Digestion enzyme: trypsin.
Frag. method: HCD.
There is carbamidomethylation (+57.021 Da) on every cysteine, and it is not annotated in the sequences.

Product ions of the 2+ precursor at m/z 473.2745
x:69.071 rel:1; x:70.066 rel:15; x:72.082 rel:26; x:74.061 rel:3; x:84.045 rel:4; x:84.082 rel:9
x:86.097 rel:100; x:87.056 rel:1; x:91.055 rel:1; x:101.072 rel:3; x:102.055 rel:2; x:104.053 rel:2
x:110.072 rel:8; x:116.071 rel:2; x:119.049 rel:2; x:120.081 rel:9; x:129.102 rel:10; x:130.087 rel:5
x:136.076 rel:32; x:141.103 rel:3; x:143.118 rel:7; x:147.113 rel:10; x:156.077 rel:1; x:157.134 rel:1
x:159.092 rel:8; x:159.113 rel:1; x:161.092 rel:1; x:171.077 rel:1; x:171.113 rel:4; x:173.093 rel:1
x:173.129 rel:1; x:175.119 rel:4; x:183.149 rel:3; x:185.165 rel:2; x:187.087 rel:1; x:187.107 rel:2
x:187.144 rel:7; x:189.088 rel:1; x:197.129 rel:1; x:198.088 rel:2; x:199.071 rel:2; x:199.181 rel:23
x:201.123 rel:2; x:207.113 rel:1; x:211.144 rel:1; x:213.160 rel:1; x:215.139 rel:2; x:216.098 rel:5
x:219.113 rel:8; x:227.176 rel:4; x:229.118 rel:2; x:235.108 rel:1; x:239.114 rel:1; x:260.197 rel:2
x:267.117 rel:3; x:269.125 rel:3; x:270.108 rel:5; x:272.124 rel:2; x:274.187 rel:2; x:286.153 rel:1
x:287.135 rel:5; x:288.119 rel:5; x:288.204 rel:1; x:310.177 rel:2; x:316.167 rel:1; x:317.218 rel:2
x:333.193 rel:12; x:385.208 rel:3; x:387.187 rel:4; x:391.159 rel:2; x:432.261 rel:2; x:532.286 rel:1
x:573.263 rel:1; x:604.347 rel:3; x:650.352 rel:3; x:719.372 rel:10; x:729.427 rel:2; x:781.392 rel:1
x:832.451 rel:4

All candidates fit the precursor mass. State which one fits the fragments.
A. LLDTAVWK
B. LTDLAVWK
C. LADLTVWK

LLDTAVWK, listed as A. Matches (b and y ions) = 7 for A, 5 for B and 4 for C.

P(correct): 0.99
Peaks accounted for:
72.08 → imm. V
74.06 → imm. T
84.08 → imm. K-NH3
86.10 → imm. L/I
129.10 → y1-H2O
130.09 → y1-NH3
143.12 → int AV-CO
147.11 → y1
159.09 → imm. W
171.11 → int AV
173.09 → int TA
199.18 → a2
201.12 → int LD-CO
227.18 → b2
229.12 → int LD
270.11 → int DTA-H2O
286.15 → int VW
288.12 → int DTA
316.17 → y2-NH3
333.19 → y2
387.19 → int DTAV
432.26 → y3
604.35 → y5
719.37 → y6
832.45 → y7